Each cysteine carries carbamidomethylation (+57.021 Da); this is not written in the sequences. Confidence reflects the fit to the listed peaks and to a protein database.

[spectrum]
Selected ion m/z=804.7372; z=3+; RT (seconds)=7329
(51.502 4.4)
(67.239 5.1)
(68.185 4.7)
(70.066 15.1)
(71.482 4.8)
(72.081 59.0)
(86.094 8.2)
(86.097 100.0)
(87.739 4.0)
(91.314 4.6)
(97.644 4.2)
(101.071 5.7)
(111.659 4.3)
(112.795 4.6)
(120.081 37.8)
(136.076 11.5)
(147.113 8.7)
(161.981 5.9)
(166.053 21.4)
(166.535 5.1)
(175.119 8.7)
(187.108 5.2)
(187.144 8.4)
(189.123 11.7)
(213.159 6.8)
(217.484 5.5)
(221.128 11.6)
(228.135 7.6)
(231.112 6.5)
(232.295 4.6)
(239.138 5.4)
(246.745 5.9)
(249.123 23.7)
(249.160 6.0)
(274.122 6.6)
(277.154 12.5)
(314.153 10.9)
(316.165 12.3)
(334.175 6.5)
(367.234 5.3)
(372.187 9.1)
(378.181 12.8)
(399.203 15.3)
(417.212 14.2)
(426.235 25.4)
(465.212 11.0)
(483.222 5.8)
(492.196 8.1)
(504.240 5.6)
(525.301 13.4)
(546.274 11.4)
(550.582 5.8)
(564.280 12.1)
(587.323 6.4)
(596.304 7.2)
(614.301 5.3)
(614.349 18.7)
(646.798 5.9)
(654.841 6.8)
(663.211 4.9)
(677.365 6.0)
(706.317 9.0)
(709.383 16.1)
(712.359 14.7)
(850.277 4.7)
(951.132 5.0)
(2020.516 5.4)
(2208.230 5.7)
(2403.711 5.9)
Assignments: y1 +R 175.119, y3 +SH 399.203, y5 +SQ 614.301, y11++ 646.798, b2 +FT 249.123, b4 +FS 483.222, b2-H2O 231.112, b3-H2O 378.181, b4-H2O 465.212, b5-H2O 564.280, b6-H2O 677.365, a2 221.128, int. SV 187.108, int. VI 213.159, int. IN 228.135, int. FSV-H2O 316.165, int. FSV 334.175, int. PTIN 426.235, P immonium 70.066, V immonium 72.081, L/I immonium 86.097, Q immonium 101.071, F immonium 120.081, Y immonium 136.076
Call: FTFSVIPTINPDGFVYSQSHR
Confidence: 0.90
Formula: C112H162N28O32
Calculated mass: 2411.1910 Da
Error: -0.5 ppm
Explained intensity: 54%
Bonds covered: 6 of 20
Order taken from the database: F1-T2, F3-S4, V5-N10, P11-Y16, S17-Q18, S19-H20

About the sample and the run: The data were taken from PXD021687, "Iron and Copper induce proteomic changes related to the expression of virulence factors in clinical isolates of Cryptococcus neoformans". The sample was taken from Cryptococcus neoformans VNI. The sample: strain: clinical isolate 2807 (VNI); material: cytoplasmic protein extract of yeast cells; medium: minimal medium. Peptides were produced with trypsin as the protease. Data were collected on Q Exactive HF.